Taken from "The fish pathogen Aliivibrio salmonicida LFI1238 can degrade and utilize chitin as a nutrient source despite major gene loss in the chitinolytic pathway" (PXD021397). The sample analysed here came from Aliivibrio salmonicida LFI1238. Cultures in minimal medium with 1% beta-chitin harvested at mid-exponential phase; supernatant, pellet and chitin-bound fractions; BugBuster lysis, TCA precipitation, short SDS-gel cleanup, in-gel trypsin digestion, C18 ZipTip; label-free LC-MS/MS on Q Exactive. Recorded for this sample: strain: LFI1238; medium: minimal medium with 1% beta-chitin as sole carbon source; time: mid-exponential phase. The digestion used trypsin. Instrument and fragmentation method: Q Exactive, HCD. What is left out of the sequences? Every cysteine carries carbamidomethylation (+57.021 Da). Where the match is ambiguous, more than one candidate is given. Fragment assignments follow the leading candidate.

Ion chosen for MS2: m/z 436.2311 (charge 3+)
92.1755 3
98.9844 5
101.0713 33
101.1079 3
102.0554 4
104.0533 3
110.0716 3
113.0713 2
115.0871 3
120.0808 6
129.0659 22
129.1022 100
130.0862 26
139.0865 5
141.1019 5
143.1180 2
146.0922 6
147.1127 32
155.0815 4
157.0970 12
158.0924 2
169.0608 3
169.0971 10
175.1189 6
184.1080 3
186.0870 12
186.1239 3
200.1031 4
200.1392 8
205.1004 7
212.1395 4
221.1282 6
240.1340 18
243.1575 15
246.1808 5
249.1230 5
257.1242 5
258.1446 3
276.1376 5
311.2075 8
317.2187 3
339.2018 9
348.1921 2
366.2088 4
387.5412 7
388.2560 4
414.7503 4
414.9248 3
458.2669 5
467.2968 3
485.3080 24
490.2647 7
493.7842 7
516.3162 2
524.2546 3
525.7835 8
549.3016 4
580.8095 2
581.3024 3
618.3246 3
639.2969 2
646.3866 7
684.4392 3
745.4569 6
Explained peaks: 101.0713 = a2 | 101.1079 = immonium K | 102.0554 = immonium E | 104.0533 = immonium M | 129.0659 = b2 | 129.1022 = y1-H2O | 130.0862 = y1-NH3 | 147.1127 = y1 | 257.1242 = b3 | 258.1446 = y2-H2O | 458.2669 = y8-CH4SO^2+ | 490.2647 = y8^2+ | 493.7842 = y9-CH4SO^2+ | 525.7835 = y9^2+ | 580.8095 = y10-H2O^2+ | 581.3024 = y10-NH3^2+ | 618.3246 = y11^2+ | 646.3866 = y5 | 745.4569 = y6
First choice: AGQASM(ox)VTRLEK
Assignment confidence: 99%
Formula: C53H95N17O19S; Calculated monoisotopic mass: 1305.6711 Da; Matched intensity: 52%; Bond coverage: 7 of 11
Probable second peptide in the scan: M(ox)KTFVAKPAAVK (3+, m/z 436.26): 246.1808 = y2 | 276.1376 = b2 | 317.2187 = y3 | 388.2560 = y4 | 485.3080 = y5 | 524.2546 = b4 | 684.4392 = y7